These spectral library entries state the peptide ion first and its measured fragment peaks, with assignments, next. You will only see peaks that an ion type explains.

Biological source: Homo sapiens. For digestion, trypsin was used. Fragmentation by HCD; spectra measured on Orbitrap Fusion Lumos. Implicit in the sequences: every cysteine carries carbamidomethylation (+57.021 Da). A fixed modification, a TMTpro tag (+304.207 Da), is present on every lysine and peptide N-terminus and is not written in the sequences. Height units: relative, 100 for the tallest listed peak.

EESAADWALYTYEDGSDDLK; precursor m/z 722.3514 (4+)
136.08 / 17.3 <Imm-Y>
159.09 / 55.8 <Imm-W>
203.07 / 2.5 <int(SD)>
237.12 / 12.3 <int(YT-CO)>
247.11 / 3.8 <int(YT-H2O)>
265.12 / 12.2 <int(YT)>
274.12 / 3.4 <int(DW-CO)>
282.71 / 3.2 <y2++>
293.11 / 4.5 <int(YE)>
302.11 / 3.5 <int(DW)>
305.21 / 4.1 <tag ion>
318.09 / 2.9 <int(SDD)>
360.19 / 3.4 <int(LYT-H2O)>
373.15 / 2.7 <int(ADW)>
375.11 / 2.8 <int(DGSD)>
378.20 / 2.6 <int(LYT)>
394.16 / 2.6 <int(TYE)>
408.14 / 4.2 <int(YED)>
434.26 / 4.7 <b1>
451.32 / 100.0 <y1>
563.30 / 4.6 <b2>
564.40 / 21.3 <y2>
632.32 / 8.0 <b3-H2O>
650.33 / 10.3 <b3>
679.43 / 14.6 <y3>
703.36 / 2.4 <b4-H2O>
792.41 / 15.2 <b5>
794.46 / 9.8 <y4>
881.49 / 5.0 <y5>
907.43 / 93.5 <b6>
938.51 / 8.7 <y6>
1053.54 / 10.2 <y7>
1093.51 / 9.2 <b7>
1146.54 / 2.8 <b8-H2O>
1164.55 / 24.1 <b8>
1182.58 / 5.3 <y8>
1277.63 / 11.4 <b9>
1345.64 / 2.8 <y9>
Conf.: 0.99